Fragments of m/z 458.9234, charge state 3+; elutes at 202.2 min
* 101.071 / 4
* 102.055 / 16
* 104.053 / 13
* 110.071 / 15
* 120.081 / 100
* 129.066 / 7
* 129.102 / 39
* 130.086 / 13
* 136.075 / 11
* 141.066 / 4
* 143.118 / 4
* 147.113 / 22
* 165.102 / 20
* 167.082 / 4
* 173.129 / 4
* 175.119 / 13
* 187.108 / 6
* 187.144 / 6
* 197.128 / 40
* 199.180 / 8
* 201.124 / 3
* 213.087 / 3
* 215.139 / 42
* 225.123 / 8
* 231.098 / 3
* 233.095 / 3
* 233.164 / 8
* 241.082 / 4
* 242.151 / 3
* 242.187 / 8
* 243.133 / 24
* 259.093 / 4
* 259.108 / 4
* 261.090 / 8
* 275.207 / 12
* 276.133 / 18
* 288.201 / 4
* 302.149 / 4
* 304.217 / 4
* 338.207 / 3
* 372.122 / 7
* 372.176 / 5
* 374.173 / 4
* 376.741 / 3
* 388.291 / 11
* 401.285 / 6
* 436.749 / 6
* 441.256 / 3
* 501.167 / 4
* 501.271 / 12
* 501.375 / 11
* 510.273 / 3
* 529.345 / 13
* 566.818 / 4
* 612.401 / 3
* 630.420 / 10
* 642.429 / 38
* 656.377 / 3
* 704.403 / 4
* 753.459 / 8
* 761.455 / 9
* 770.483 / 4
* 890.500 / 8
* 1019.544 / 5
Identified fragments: 147.113 is y1 +K, 275.207 is y2 +K, 388.291 is y3 +L, 501.375 is y4 +I, 630.420 is y5 +E, 761.455 is y6 +M, 890.500 is y7 +E, 1019.544 is y8 +E, 510.273 is y8^2+, 566.818 is y9^2+ +L, 243.133 is b2 +EL, 129.102 is y1-H2O, 130.086 is y1-NH3, 612.401 is y5-H2O, 436.749 is y7-H2O^2+, 501.271 is y8-H2O^2+, 225.123 is b2-H2O, 338.207 is b3-H2O, 102.055 is a1, 215.139 is a2, 372.176 is int. LEE, 374.173 is int. MEI, 104.053 is imm M
Candidate peptides:
- ELLEEMEILKK | 99%
Modifications: none
Backbone bonds with an ion: 9 of 10
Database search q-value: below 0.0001
Protein: Serine/threonine-protein kinase MRCK beta (CDC42BPB, A0A8I3WDP2)
Taxon: Callithrix jacchus
Precursor neutral mass: 1373.748 Da
Order not fixed by the main ion series: E1-L2

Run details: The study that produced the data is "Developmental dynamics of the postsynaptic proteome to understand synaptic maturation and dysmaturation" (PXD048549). The study covers Callithrix jacchus and Mus musculus. The study tracks how the protein composition of the postsynaptic density changes during brain development in mice (2 to 12 weeks) and common marmosets (0 to 24 months) using label-free proteomics of purified postsynaptic density fractions. This dataset holds a single marmoset brain run, so it supports no within-dataset comparison. Sample details: health: normal; time: adult; extract: postsynaptic density fraction. Cleavage enzyme: trypsin. Measured on Q Exactive HF-X (HCD).